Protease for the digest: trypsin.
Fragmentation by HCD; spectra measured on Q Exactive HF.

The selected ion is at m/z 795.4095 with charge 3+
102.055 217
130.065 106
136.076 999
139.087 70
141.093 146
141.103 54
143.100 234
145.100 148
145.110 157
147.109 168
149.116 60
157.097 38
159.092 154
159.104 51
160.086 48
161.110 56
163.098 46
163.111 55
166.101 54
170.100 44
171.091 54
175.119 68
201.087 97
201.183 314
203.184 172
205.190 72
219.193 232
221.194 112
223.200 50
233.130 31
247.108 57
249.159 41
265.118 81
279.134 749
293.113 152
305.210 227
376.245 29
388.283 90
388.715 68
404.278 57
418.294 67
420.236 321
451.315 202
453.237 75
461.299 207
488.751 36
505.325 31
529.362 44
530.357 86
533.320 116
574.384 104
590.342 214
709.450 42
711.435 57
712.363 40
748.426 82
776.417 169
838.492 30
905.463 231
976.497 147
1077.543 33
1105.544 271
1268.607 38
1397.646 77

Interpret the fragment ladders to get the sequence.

Given a precursor m/z of 795.4095 and a charge of 3+, the neutral mass equals 2383.207 Da.

Series: b; read from: N-terminus; start: a proton (1.007):
b1 420.236: +419.229 = D with the terminal +304.21
b2 533.320: +113.084 = L/I
b3 590.342: +57.022 = G
b4 776.417: +186.075 = W
b5 905.463: +129.046 = E
b6 976.497: +71.034 = A
b7 1105.544: +129.047 = E
b8 1268.607: +163.063 = Y
b9 1397.646: +129.039 = E
What remains between the final b ion and the whole peptide (MH+, less water)? 968.56 = residues not identified by this step

So far the sequence reads (itraq8)-DLGWEAEYE[968.56], with masses in place of the unread parts. Leu and Ile weigh the same, so both are written L.

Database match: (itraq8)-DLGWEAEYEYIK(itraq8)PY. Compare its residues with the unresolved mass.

968.56 Da is YIK(itraq8)PY, whose residues add up to 968.564.
Calculated mass 2383.220 Da; observed 2383.207 Da.

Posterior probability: 0.99
What each peak is:
102.055  E immonium
136.076  Y immonium
159.092  W immonium
201.087  internal EA
265.118  internal EY-CO
279.134  y2
293.113  internal EY
305.210  cleaved tag
420.236  b1
505.325  a2
530.357  internal K(itraq8)P
533.320  b2
590.342  b3
709.450  internal YIK(itraq8)
711.435  y3
748.426  a4
776.417  b4
838.492  internal EYIK(itraq8)
905.463  b5
976.497  b6
1077.543  a7
1105.544  b7
1268.607  b8
1397.646  b9